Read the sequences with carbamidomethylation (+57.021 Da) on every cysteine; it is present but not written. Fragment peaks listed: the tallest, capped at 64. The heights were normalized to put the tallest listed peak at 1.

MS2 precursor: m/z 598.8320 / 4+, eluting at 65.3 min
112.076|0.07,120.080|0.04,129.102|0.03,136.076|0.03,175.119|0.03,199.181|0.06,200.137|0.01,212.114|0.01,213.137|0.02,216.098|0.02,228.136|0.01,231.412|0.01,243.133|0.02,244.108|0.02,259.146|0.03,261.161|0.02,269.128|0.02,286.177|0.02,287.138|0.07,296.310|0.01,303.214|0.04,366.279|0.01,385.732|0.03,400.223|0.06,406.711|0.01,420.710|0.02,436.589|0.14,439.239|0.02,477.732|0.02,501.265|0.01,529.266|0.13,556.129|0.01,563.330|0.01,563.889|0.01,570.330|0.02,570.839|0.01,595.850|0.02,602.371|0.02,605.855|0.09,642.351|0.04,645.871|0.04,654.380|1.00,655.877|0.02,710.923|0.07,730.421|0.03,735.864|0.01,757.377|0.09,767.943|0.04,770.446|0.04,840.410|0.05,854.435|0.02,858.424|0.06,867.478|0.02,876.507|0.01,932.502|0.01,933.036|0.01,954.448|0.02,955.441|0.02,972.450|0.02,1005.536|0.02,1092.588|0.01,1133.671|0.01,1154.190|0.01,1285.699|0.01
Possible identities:
  (ac)-PFLELDTNLPANRVPAGLEKR (prob. 0.99)
Chemical formula: C107H174N30O32
Monoisotopic mass: 2391.2910 Da
Intensity explained: 79%
Residues whose order the peaks leave open: P1-F2, N12-V14, P15-E19
Assigned peaks: 654.380 (y12^2) | 436.589 (y12^3) | 529.266 (b4) | 757.377 (b6) | 605.855 (y11^2) | 710.923 (y13^2) | 287.138 (b2) | 112.076 (a1) | 858.424 (b7) | 400.223 (b3) | 840.410 (b7-18) | 770.446 (y7) | 642.351 (b5) | 645.871 (y12-17^2) | 303.214 (y2) | 767.943 (y14^2) | 120.080 (imm(F)) | 175.119 (y1) | 385.732 (y7^2) | 259.146 (a2) | 216.098 (TN internal) | 570.330 (y10^2) | 261.161 (FL internal) | 269.128 (b2-18) | 955.441 (b8-17) | 954.448 (b8-18) | 439.239 (PANR internal) | 243.133 (LE internal) | 228.136 (NL internal)

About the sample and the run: Taxon: Homo sapiens. The proteins were cleaved with trypsin. The spectra were recorded with HCD fragmentation.